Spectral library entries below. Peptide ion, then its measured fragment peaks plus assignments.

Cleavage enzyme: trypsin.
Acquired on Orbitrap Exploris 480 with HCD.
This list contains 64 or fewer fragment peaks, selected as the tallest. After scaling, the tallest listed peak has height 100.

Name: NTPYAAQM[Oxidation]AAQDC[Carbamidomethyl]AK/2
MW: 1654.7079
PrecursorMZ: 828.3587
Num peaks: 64
129.066 5
129.102 15 y1-H2O
136.075 7 immonium Y
143.081 10 int AA
147.112 13 y1
171.076 14
188.102 28 a2
200.138 7 y2-H2O
204.134 10
216.097 22 b2
217.080 10
226.118 6
233.128 29 int PY-CO
261.123 27 int PY
295.140 5 b3-H2O
331.124 18
332.160 27 int PYA
378.180 12 y3
403.197 12 int PYAA
416.213 21
444.205 5
446.213 17
476.210 5 b4
482.193 5
493.206 13 y4
503.245 14
529.238 6 b5-H2O
530.230 6
531.255 9 int PYAAQ
600.274 6 b6-H2O
601.272 6
621.266 11 y5
666.309 10
688.814 19 y13-CH4SO++
692.301 16 y6
712.300 7 y13-NH3++
720.814 100 y13++
763.335 20 y7
764.393 14
765.332 6
771.338 5 y14++
771.833 6 y14++ M+1
810.443 6
811.429 5
819.354 9 precursor-H2O++
819.860 12 precursor-H2O++ M+1
846.372 9 y8-CH4SO
891.418 32
910.375 19 y8
974.439 7 y9-CH4SO
1013.442 5
1021.408 8 y9-NH3
1021.953 17
1022.432 13
1038.433 19 y9
1045.472 13 y10-CH4SO
1109.472 31 y10
1116.512 11 y11-CH4SO
1144.491 5
1180.508 29 y11
1343.577 8 y12
1376.622 10 y13-CH4SO
1440.626 21 y13
1441.622 27 y13 M+1
Match probability: 99%

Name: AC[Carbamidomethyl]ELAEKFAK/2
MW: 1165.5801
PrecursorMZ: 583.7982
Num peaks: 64
102.055 22 immonium E
110.071 39
115.087 22
120.081 14 immonium F
129.102 100 y1-H2O
130.086 28 y1-NH3
133.043 8 immonium C(cam)
136.076 13
141.066 15
143.118 7
147.113 58 y1
173.128 19
175.119 10
199.072 8
201.123 8 y2-NH3
204.080 38 a2
215.048 37
218.150 27 y2
226.116 7
232.075 73 b2
240.134 8
251.148 6
262.086 7 int C[Carbamidomethyl]E-CO
266.125 7
270.108 29
289.187 9
290.080 17 int C[Carbamidomethyl]E
320.171 8
338.182 26
361.117 48 b3
365.219 19 y3
403.165 7 int C[Carbamidomethyl]EL
418.226 9
459.256 7 y8-H2O++
466.248 7
471.304 9
474.199 9 b4
483.790 30
493.314 19 y4
499.297 14
534.315 12
547.292 7
548.279 42 y9++
566.265 9
574.800 10
575.289 7 precursor-NH3++
585.401 19
588.372 7
622.356 23 y5
693.393 66 y6
700.366 7
701.468 11
717.377 30
789.417 8
806.478 60 y7
829.526 14
830.509 9
883.452 10
909.469 12
917.506 14 y8-H2O
935.519 87 y8
949.432 8
1020.482 10 b9
1040.500 8
Match probability: 99%

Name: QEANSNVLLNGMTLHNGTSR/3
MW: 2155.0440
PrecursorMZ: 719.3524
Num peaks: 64
101.071 31 a1
120.081 24
129.102 57
136.076 100
175.119 31 y1
185.164 36
213.159 22
228.135 15
230.113 20 a2
235.144 28
241.080 16 b2-NH3
244.165 31
258.107 29 b2
274.187 15
329.145 16 b3
500.285 39
534.263 31 y5
537.262 20 y10++
541.284 57
594.283 43 y11++
612.796 20
613.290 56
613.800 22
650.824 47 y12++
669.839 29
671.321 46 y6
688.352 68
700.811 15
702.327 19
707.365 74 y13++
707.679 31
710.375 25
710.842 52
713.350 81 precursor-H2O+++
725.318 18 b7-H2O
726.305 32 b7-NH3
736.347 17
749.384 19
756.901 18 y14++
759.389 37
784.407 20 y7
818.402 17
857.435 19 y16++
874.419 41
885.453 42 y8
906.455 24
909.413 44
938.545 38
949.977 24 y18++
959.413 16
983.413 16
988.458 82
1035.502 19
1048.495 21
1072.477 61
1073.502 39
1087.530 21
1164.612 15
1171.543 27
1176.558 15
1187.557 46 y11
1224.589 20
1225.587 42
1300.640 25 y12
Match probability: 99%